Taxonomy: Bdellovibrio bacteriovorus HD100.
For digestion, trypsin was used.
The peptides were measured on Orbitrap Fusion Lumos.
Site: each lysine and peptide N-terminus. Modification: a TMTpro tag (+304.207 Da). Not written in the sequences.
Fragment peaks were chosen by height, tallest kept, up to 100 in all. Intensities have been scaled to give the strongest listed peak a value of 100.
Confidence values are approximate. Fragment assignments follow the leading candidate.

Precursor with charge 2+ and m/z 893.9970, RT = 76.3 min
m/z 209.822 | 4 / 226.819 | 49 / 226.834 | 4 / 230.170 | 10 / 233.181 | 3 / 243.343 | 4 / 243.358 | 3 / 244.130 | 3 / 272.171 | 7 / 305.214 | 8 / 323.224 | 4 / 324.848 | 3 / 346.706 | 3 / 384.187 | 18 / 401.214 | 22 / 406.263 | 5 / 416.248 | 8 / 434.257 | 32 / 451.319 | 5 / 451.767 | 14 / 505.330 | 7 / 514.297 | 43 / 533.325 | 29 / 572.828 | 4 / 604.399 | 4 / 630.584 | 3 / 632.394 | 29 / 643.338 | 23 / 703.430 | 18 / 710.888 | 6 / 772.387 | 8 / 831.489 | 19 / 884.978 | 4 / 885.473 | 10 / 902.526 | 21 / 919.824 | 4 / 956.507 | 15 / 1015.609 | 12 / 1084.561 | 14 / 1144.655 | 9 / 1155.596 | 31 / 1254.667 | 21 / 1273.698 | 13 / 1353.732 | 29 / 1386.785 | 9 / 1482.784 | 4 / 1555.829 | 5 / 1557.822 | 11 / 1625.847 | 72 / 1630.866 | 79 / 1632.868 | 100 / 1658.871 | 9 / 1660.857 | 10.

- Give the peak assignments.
  401.214: y3
514.297: y4
643.338: y5
772.387: y6
885.473: y7
956.507: y8
1084.561: y9
1155.596: y10
1254.667: y11
1353.732: y12
434.257: b1
533.325: b2
632.394: b3
703.430: b4
831.489: b5
902.526: b6
1015.609: b7
1144.655: b8
1273.698: b9
1386.785: b10
384.187: y3-NH3
406.263: a1
505.330: a2
604.399: a3
305.214: whole tag

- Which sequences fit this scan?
  EVVAQAIEELPER
Conf.: 99%

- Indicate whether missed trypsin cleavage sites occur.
  The peptide contains none.

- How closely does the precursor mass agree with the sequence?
  Referenced to the computed m/z of 893.9971, the error is -0.2 ppm.